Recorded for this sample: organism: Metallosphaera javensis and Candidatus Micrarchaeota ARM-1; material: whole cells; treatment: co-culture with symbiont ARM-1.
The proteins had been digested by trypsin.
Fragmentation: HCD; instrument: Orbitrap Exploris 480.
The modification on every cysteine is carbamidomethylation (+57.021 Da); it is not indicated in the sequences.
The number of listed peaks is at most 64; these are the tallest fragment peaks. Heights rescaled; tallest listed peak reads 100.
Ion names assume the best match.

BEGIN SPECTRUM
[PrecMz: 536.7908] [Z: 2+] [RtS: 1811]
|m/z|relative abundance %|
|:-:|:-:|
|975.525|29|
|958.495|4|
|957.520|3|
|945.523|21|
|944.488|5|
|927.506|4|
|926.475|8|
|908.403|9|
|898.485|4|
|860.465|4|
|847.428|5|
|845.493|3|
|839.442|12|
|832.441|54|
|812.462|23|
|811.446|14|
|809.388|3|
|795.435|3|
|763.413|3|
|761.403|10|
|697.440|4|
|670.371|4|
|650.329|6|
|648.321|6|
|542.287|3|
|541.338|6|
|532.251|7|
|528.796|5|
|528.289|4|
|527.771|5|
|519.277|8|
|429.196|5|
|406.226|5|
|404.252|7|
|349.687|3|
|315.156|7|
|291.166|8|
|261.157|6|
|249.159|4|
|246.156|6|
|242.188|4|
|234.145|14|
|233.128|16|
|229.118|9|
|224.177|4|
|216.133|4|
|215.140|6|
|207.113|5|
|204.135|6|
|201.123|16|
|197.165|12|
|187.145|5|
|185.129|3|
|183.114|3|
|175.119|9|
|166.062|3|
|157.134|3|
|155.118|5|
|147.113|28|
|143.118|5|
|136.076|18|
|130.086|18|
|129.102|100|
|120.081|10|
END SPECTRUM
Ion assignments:
147.113: y1 +K
234.145: y2 +S
541.338: y5 +PPL
697.440: y6 +R
812.462: y7 +D
975.525: y8 +Y
532.251: b4
315.156: b5^2+ +P
839.442: b7 +PL
926.475: b8 +S
129.102: y1-H2O
130.086: y1-NH3
216.133: y2-H2O
795.435: y7-NH3
957.520: y8-H2O
958.495: y8-NH3
233.128: a2
811.446: a7
898.485: a8
136.076: immonium Y
Candidates: {"PYDRPPLSK": 0.99}
Elemental formula: C49H77N13O14 | Calculated monoisotopic mass: 1071.5713 Da | Error: -4.0 ppm | Precursor neutral mass: 1071.567 Da | Peptide ends: one end was not made by the enzyme | Residues the ladder does not order: P6-L7